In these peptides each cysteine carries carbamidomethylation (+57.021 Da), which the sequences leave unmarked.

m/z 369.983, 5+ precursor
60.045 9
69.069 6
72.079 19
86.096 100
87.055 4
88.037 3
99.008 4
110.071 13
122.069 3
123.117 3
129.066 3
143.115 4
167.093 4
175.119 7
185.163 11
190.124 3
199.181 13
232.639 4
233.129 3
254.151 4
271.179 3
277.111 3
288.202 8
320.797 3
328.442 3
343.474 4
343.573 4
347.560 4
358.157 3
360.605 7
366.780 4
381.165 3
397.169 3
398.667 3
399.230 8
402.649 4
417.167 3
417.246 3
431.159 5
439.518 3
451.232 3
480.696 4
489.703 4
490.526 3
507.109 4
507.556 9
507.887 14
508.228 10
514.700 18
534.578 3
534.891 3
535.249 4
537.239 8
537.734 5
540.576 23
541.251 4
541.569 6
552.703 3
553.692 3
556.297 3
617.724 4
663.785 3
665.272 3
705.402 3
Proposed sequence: LLVGHGAGISENAGDELR plus a potassium ion in place of a proton (+37.956 Da), site not determined (40%)
Fragment matches:
60.045 9 immonium S
69.069 6 none
72.079 19 immonium V
86.096 100 immonium L/I
87.055 4 immonium N
88.037 3 none
99.008 4 none
110.071 13 immonium H
122.069 3 none
123.117 3 none
129.066 3 GA internal
143.115 4 none
167.093 4 none
175.119 7 y1
185.163 11 none
190.124 3 none
199.181 13 a2
232.639 4 none
233.129 3 none
254.151 4 none
271.179 3 y2-NH3
277.111 3 none
288.202 8 y2
320.797 3 none
328.442 3 none
343.474 4 none
343.573 4 none
347.560 4 none
358.157 3 DEL internal
360.605 7 none
366.780 4 none
381.165 3 none
397.169 3 none
398.667 3 none
399.230 8 y3-H2O
402.649 4 none
417.167 3 none
417.246 3 y3
431.159 5 none
439.518 3 none
451.232 3 none
480.696 4 none
489.703 4 none
490.526 3 none
507.109 4 none
507.556 9 y15+++
507.887 14 y15+++ iso1
508.228 10 none
514.700 18 y9++
534.578 3 none
534.891 3 none
535.249 4 none
537.239 8 none
537.734 5 none
540.576 23 y16+++
541.251 4 none
541.569 6 none
552.703 3 none
553.692 3 none
556.297 3 none
617.724 4 none
663.785 3 y13++
665.272 3 none
705.402 3 b8

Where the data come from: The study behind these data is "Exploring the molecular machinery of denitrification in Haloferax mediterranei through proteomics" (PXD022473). Sampled organism(s): Haloferax mediterranei ATCC 33500. The sample: strain: R-4 (ATCC 33500); material: membrane fraction (detergent micelles); genotype: wild type; treatment: anaerobic with 50 mM nitrate (denitrifying); time: 6 days anaerobic incubation; medium: 20% salt water with 0.5% yeast extract; extract: Triton X-100 solubilised membrane proteins; method: reversed-phase peptide LC, positive ESI QTOF, Auto MS/MS. Cleaved with trypsin. For these spectra the fragmentation method was CID.